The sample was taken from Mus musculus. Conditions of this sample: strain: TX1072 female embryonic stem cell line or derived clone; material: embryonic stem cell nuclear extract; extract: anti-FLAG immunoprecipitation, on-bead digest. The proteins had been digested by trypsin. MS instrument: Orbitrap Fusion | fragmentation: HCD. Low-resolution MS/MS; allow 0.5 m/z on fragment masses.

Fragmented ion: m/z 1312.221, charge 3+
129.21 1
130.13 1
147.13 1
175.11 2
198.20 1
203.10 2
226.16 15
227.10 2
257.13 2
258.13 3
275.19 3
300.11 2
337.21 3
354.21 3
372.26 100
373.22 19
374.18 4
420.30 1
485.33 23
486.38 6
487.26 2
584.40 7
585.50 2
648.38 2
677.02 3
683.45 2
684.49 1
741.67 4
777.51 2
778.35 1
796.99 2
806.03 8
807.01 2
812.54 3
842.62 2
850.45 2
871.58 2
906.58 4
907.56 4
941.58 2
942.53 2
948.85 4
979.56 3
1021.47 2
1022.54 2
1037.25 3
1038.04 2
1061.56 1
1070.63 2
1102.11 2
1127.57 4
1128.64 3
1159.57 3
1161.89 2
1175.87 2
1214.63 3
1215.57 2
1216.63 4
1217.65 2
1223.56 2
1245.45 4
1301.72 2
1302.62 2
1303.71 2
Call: MAPPPKEVEEDSEDEEMSEDEDDSSGEEEVVIPQK
Est. probability: 99%
Monoisotopic mass: 3933.6303 Da | Explained intensity: 62% | Cleavages seen: 11 of 34 | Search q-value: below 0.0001 | From protein: Nucleolin (Ncl, P09405) | Residues: 17-51
Fragment matches:
129.21 1 ?
130.13 1 ?
147.13 1 ?
175.11 2 a2
198.20 1 ?
203.10 2 ?
226.16 15 ?
227.10 2 ?
257.13 2 ?
258.13 3 y2-NH3
275.19 3 y2
300.11 2 ?
337.21 3 ?
354.21 3 y3-H2O
372.26 100 y3
373.22 19 y3 iso1
374.18 4 ?
420.30 1 ?
485.33 23 y4
486.38 6 y4 iso1
487.26 2 ?
584.40 7 y5
585.50 2 y5 iso1
648.38 2 ?
677.02 3 ?
683.45 2 y6
684.49 1 ?
741.67 4 ?
777.51 2 ?
778.35 1 ?
796.99 2 ?
806.03 8 ?
807.01 2 ?
812.54 3 y7
842.62 2 b15++
850.45 2 ?
871.58 2 ?
906.58 4 ?
907.56 4 ?
941.58 2 y8
942.53 2 ?
948.85 4 ?
979.56 3 b9
1021.47 2 ?
1022.54 2 ?
1037.25 3 ?
1038.04 2 ?
1061.56 1 ?
1070.63 2 ?
1102.11 2 ?
1127.57 4 y10
1128.64 3 y10 iso1
1159.57 3 ?
1161.89 2 ?
1175.87 2 ?
1214.63 3 y11
1215.57 2 y11 iso1
1216.63 4 ?
1217.65 2 ?
1223.56 2 ?
1245.45 4 ?
1301.72 2 ?
1302.62 2 ?
1303.71 2 ?